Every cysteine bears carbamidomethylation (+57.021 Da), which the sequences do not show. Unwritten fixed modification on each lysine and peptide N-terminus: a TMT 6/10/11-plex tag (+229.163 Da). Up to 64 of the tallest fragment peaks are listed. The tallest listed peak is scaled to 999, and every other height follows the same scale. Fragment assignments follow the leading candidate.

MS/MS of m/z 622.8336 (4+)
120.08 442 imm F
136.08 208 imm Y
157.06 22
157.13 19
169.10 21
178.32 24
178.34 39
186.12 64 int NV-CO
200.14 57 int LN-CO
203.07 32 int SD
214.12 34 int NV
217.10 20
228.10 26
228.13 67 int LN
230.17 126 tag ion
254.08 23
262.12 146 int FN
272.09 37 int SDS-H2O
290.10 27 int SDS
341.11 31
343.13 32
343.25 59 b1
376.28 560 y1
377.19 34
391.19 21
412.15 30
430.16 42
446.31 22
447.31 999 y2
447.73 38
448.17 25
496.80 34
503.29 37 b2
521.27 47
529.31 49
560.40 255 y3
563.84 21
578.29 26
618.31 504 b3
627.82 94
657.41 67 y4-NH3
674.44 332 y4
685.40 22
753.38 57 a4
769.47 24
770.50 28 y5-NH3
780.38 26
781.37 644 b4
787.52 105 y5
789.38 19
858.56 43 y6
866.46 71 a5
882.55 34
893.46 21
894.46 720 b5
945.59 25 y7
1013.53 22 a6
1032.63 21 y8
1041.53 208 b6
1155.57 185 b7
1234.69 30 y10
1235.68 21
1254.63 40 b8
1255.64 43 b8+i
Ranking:
#1 ICDYLFNVSDSSALNLAK	0.99
Molecular formula: C105[13C]8H180N24[15N]2O34S | Precursor mass error: -1.3 ppm | Matched intensity: 87% | Backbone bonds with an ion: 16 of 17 | Protein: Double-stranded RNA-specific adenosine deaminase (ADAR, P55265) | Precursor neutral mass: 2487.305 Da

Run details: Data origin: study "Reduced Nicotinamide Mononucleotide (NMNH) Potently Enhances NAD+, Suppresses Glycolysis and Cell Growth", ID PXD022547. Sample organism: Homo sapiens. Recorded for this sample: material: cultured cells. Peptides were produced with trypsin as the protease. The instrument was Orbitrap Fusion Lumos, and the fragmentation method was HCD.